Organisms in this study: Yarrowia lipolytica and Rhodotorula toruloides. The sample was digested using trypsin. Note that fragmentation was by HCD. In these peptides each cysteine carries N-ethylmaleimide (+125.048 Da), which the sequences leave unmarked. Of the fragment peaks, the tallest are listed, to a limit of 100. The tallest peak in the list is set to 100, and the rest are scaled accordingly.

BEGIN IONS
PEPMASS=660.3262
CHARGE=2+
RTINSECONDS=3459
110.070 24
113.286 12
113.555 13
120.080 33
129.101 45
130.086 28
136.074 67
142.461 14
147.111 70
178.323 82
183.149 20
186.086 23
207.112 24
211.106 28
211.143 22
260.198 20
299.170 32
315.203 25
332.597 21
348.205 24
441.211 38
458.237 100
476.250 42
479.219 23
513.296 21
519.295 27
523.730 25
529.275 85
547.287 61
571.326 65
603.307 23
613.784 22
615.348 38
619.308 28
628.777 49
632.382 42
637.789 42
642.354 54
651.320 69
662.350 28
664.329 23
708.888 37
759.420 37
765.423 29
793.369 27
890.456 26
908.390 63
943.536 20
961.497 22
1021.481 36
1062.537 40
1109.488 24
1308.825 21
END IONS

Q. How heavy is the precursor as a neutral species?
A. 1318.638 Da, which is the difference m/z − 1.00728 multiplied by 2.

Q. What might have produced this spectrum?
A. QGLLDEAYDPAK, 99%

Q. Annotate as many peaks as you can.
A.
147.111,y1
315.203,y3
664.329,y6
793.369,y7
908.390,y8
1021.481,y9
186.086,b2
299.170,b3
129.101,y1-18
130.086,y1-17
651.320,precursor-18(2+)
136.074,immonium Y

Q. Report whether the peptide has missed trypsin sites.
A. Zero.